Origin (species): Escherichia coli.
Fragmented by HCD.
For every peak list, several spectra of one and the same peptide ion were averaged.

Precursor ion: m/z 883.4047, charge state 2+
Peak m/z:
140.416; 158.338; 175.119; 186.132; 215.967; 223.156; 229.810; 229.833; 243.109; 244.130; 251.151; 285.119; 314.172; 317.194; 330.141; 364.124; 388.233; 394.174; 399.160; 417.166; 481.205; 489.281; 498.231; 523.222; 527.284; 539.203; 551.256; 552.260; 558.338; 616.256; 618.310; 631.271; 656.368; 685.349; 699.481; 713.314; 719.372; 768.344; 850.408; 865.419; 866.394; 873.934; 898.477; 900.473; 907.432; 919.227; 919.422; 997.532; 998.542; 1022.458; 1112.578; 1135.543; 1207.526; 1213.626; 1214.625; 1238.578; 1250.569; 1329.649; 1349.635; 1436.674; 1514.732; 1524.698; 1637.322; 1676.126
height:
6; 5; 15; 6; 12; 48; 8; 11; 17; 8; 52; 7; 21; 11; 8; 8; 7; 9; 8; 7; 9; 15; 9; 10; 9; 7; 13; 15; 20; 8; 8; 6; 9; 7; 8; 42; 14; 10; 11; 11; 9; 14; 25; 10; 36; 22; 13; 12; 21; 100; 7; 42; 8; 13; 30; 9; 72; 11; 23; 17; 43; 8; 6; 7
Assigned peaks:
ion	m/z
y1 +R	175.119
y3 +AA	317.194
y4 +A	388.233
y5 +T	489.281
y7 +TE	719.372
y8 +M	850.408
y9 +G	907.432
y10 +N[Deamidated]	1022.458
y11 +L	1135.543
y12 +D	1250.569
y13 +V	1349.635
y14 +S	1436.674
b3 +GGQ	243.109
b4 +S	330.141
b7 +SVD	631.271
b5-H2O	399.160
b6-H2O	498.231
int TAA	244.130
ID: GGQSSVDLN[Deamidated]GMTETAAAR (confidence 0.99)
Modifications: deamidation on N9
Formula: C69H116N22O30S
Theoretical neutral mass: 1764.7948 Da
Intensity explained: 39%
Bonds covered: 13 of 17
Order not fixed by the main ion series: G1-Q3, T12-E13